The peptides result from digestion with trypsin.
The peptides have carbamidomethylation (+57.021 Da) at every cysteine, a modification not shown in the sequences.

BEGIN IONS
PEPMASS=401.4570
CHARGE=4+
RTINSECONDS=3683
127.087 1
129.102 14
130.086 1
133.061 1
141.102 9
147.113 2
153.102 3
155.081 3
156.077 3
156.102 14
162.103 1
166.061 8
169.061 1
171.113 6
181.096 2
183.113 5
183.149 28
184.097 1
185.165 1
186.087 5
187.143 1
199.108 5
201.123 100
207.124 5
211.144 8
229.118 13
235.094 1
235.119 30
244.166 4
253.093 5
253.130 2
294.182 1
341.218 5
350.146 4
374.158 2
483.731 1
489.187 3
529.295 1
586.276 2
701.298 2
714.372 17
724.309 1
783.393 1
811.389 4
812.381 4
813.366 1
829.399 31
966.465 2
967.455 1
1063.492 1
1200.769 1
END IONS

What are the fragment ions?
y1 147.113, y2 244.166, y3 341.218, y3(2+) 171.113, y6 714.372, y7 829.399, y8 966.465, y8(2+) 483.731, b2 229.118, y1-H2O 129.102, y1-NH3 130.086, a2 201.123, internal-TP-H2O 181.096, internal-PL-CO 183.149, internal-TP 199.108, internal-PH-CO 207.124, internal-PL 211.144, internal-PH 235.119, internal-HN(+0.98) 253.093, internal-PHN(+0.98) 350.146, internal-GCR 374.158, internal-N(+0.98)GCR 489.187

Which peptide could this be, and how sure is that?
DITPLPHN(+0.98)GCRPPK
Conf.: almost certain

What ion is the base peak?
The peak at m/z 201.123 is assigned to a2, which represents the first 2 residues (DI), charge 1+, minus CO.

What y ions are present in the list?
y1, y2, y3, y6, y7 and y8.

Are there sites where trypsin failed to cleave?
Missed cleavages: none.

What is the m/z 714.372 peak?
m/z 714.372 is assigned as y6, that is, the last 6 residues (GCRPPK), charge 1+.